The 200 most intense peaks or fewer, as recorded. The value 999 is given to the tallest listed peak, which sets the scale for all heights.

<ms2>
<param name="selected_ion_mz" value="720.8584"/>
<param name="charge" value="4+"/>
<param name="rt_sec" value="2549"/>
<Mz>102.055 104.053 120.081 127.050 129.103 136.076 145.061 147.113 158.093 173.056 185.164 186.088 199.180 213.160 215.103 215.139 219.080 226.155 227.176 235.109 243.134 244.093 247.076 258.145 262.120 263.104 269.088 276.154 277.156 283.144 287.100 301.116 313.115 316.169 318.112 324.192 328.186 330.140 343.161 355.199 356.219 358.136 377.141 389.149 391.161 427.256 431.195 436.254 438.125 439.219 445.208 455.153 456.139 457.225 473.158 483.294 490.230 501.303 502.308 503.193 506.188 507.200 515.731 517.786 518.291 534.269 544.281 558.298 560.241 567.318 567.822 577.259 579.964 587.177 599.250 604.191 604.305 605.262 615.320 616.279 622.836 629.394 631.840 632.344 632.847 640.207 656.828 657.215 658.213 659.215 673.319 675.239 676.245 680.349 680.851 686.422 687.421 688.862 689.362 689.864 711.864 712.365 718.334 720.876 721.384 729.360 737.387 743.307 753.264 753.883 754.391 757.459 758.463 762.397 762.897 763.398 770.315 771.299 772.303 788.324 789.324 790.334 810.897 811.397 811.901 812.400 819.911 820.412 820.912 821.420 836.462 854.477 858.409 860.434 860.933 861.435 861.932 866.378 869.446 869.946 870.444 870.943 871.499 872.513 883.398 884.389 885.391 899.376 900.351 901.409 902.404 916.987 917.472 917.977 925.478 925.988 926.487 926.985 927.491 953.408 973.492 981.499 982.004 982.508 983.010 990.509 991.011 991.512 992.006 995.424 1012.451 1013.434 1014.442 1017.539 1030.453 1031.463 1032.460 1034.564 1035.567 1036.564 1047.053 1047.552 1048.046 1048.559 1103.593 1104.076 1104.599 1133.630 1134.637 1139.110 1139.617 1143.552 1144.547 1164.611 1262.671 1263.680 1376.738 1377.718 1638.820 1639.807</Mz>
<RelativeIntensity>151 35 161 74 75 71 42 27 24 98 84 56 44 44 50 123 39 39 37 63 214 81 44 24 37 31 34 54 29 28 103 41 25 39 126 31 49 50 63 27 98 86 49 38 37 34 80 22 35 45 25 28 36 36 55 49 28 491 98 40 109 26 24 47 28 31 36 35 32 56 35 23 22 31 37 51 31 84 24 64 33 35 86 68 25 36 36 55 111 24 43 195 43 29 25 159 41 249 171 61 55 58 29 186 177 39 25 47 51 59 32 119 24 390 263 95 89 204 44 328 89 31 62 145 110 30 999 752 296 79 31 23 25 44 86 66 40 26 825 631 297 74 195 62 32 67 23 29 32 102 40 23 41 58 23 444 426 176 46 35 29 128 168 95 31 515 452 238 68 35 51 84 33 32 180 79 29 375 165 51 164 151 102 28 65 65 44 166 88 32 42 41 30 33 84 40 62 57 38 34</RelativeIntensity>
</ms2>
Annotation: 147.113 [y(1)+], 276.154 [y(2)+], 501.303 [y(4)+], 629.394 [y(5)+], 686.422 [y(6)+], 757.459 [y(7)+], 871.499 [y(8)+], 436.254 [y(8)++], 1034.564 [y(9)+], 517.786 [y(9)++], 1133.630 [y(10)+], 567.318 [y(10)++], 1262.671 [y(11)+], 631.840 [y(11)++], 688.862 [y(12)++], 762.397 [y(13)++], 1638.820 [y(14)+], 819.911 [y(14)++], 869.446 [y(15)++], 579.964 [y(15)+++], 925.988 [y(16)++], 990.509 [y(17)++], 1047.053 [y(18)++], 1103.593 [y(19)++], 1139.110 [y(20)++], 173.056 [b(2)+], 287.100 [b(3)+], 358.136 [b(4)+], 473.158 [b(5)+], 675.239 [b(7)+], 788.324 [b(8)+], 901.409 [b(9)+], 1030.453 [b(10)+], 129.103 [y(1)-H2O+], 258.145 [y(2)-H2O+], 483.294 [y(4)-H2O+], 854.477 [y(8)-NH3+], 1017.539 [y(9)-NH3+], 622.836 [y(11)-H2O++], 680.349 [y(12)-NH3++], 753.883 [y(13)-NH3++], 810.897 [y(14)-H2O++], 811.397 [y(14)-NH3++], 860.434 [y(15)-H2O++], 860.933 [y(15)-NH3++], 916.987 [y(16)-H2O++], 917.472 [y(16)-NH3++], 981.499 [y(17)-H2O++], 982.004 [y(17)-NH3++], 269.088 [b(3)-H2O+], 455.153 [b(5)-H2O+], 456.139 [b(5)-NH3+], 587.177 [b(6)-NH3+], 658.213 [b(7)-NH3+], 770.315 [b(8)-H2O+], 771.299 [b(8)-NH3+], 883.398 [b(9)-H2O+], 884.389 [b(9)-NH3+], 1012.451 [b(10)-H2O+], 1013.434 [b(10)-NH3+], 145.061 [a(2)+], 330.140 [a(4)+], 158.093 [internal NA-CO], 185.164 [internal LV-CO], 186.088 [internal NA], 199.180 [internal LI-CO], 213.160 [internal LV], 215.103 [internal VD], 215.139 [internal IE-CO], 219.080 [internal DM-CO], 226.155 [internal KP], 227.176 [internal LI], 235.109 [internal DF-CO], 243.134 [internal IE], 244.093 [internal NE], 247.076 [internal DM], 262.120 [internal FN], 263.104 [internal DF], 301.116 [internal DNA], 316.169 [internal MAL], 318.112 [internal ADM], 328.186 [internal LVD], 343.161 [internal NEV], 355.199 [internal PKE], 356.219 [internal LIE], 389.149 [internal ADMA], 391.161 [internal FNE], 427.256 [internal ALIE], 431.195 [internal DMAL], 490.230 [internal FNEV], 506.188 [internal DFNE], 102.055 [imm(E)], 104.053 [imm(M)], 120.081 [imm(F)], 136.076 [imm(Y)], 502.308 [y(4)+ isotope], 518.291 [y(9)++ isotope], 567.822 [y(10)++ isotope], 632.344 [y(11)++ isotope], 632.847 [y(11)++ 2nd isotope], 659.215 [b(7)-NH3+ isotope], 676.245 [b(7)+ isotope], 680.851 [y(12)-NH3++ isotope], 687.421 [y(6)+ isotope], 689.362 [y(12)++ isotope], 689.864 [y(12)++ 2nd isotope], 754.391 [y(13)-NH3++ isotope], 758.463 [y(7)+ isotope], 762.897 [y(13)++ isotope], 763.398 [y(13)++ 2nd isotope], 772.303 [b(8)-NH3+ isotope], 789.324 [b(8)+ isotope], 790.334 [b(8)+ 2nd isotope], 811.901 [y(14)-NH3++ isotope], 812.400 [y(14)-NH3++ 2nd isotope], 820.412 [y(14)++ isotope], 820.912 [y(14)++ 2nd isotope], 821.420 [y(14)++ 3rd isotope], 861.435 [y(15)-NH3++ isotope], 861.932 [y(15)-NH3++ 2nd isotope], 869.946 [y(15)++ isotope], 870.444 [y(15)++ 2nd isotope], 870.943 [y(15)++ 3rd isotope], 885.391 [b(9)-NH3+ isotope], 902.404 [b(9)+ isotope], 917.977 [y(16)-NH3++ isotope], 926.487 [y(16)++ isotope], 926.985 [y(16)++ 2nd isotope], 927.491 [y(16)++ 3rd isotope], 982.508 [y(17)-NH3++ isotope], 983.010 [y(17)-NH3++ 2nd isotope], 991.011 [y(17)++ isotope], 991.512 [y(17)++ 2nd isotope], 992.006 [y(17)++ 3rd isotope], 1014.442 [b(10)-NH3+ isotope], 1031.463 [b(10)+ isotope], 1032.460 [b(10)+ 2nd isotope], 1035.567 [y(9)+ isotope], 1036.564 [y(9)+ 2nd isotope], 1047.552 [y(18)++ isotope], 1048.046 [y(18)++ 2nd isotope], 1134.637 [y(10)+ isotope], 1139.617 [y(20)++ isotope], 1263.680 [y(11)+ isotope]
Top hit: GDNADMALIELVDFNEVYNAGKPKEK (0.99)
Molecular formula: C126H198N32O43S
Theoretical neutral mass: 2879.4011 Da
Precursor mass error: +1.2 ppm
Share of listed intensity explained: 87%
Source protein: Large ribosomal subunit protein bL17 (rplQ, F0RF19)
Protein positions: 112-137
Observed mass: 2879.404 Da
Cleavage: one end was not made by the enzyme
Order not fixed by the main ion series: G1-D2, P23-K24

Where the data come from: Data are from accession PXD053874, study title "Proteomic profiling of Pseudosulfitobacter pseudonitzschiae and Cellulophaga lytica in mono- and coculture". The study covers Cellulophaga lytica and Pseudosulfitobacter pseudonitzschiae. Sample details: material: cells from agar colonies; medium: RMAR agar (1.2% agar). The digestion used trypsin. Instrument: Orbitrap Exploris 480, HCD.